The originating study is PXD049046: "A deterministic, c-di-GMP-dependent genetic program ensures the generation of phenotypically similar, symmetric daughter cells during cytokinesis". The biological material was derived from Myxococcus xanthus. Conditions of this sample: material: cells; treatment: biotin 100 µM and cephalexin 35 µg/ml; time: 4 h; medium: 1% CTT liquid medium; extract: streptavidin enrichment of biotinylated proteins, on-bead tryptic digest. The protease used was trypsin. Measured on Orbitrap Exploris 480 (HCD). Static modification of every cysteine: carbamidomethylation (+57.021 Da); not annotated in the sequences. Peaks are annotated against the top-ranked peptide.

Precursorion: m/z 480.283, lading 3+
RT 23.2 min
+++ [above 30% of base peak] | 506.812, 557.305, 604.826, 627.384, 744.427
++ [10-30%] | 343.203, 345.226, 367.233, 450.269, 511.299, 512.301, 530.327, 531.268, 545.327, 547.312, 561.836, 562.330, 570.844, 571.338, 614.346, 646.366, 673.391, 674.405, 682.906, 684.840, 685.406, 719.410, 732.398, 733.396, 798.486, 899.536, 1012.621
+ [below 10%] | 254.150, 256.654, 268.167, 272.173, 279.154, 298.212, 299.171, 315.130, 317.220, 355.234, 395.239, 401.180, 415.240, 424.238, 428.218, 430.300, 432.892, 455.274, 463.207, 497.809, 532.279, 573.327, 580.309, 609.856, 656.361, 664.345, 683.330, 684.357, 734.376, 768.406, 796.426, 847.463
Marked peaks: y3 345.23, y5 557.31, y5^2 279.15, y6 685.41, y6^2 343.20, y7 798.49, y8 899.54, y8^2 450.27, y9 1012.62, y9^2 506.81, y10^2 570.84, y11^2 627.38, b3 299.17, y9-H2O^2 497.81, y10-H2O^2 561.84, y10-NH3^2 562.33, y12-NH3^2 682.91, internal LQL 355.23
Call: GQLQLTLKPDGLR
Match confidence: high, 99%
Calculated monoisotopic mass: 1437.8304 Da
Matched intensity: 40%
Stretches of unproven order: G1-Q2, P9-D10, G11-R13